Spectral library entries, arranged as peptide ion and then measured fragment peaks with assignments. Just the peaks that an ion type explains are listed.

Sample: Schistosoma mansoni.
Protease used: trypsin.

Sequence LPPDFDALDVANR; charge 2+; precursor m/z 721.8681
120.0809	106	Imm-F
175.1190	135	y1
183.1496	349	a2
185.0917	50	internal-PD-CO
201.1237	43	internal-LD-CO
211.1445	169	b2
213.0871	136	internal-PD
229.1185	32	internal-LD
310.1403	36	internal-PPD
459.2672	285	y4
574.2955	68	y5
616.7972	35	y11^2
687.3788	75	y6
758.4167	309	y7
873.4413	102	y8
1020.5115	301	y9
1135.5349	152	y10
1232.5913	999	y11
1329.6449	305	y12
Est. probability: 99%